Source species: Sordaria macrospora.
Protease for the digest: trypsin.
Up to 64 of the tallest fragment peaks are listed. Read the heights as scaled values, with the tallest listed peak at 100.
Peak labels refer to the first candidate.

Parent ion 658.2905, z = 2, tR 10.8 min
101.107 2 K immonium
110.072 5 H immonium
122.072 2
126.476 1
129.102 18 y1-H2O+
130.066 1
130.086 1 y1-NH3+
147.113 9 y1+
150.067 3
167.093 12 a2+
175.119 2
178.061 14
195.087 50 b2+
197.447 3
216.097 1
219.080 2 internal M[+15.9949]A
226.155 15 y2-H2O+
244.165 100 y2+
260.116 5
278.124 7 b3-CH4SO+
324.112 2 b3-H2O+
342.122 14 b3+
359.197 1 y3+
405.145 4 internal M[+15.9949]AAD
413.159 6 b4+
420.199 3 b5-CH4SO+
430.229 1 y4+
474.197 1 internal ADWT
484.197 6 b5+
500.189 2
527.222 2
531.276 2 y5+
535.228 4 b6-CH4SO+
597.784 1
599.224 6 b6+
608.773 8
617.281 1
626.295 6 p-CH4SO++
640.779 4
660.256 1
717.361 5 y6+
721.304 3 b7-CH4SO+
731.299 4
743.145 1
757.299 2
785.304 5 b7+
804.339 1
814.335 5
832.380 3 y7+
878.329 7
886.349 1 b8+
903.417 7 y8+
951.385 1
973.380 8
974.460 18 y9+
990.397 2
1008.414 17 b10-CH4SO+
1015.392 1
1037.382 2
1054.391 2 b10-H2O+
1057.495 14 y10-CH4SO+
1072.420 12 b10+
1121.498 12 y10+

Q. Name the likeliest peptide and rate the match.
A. GHM[+15.9949]AADWTADPK
Certainty: 99%

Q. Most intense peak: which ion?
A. m/z 244.165 is y2+: the last 2 residues (PK), charge 1+.

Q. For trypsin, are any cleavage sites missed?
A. No.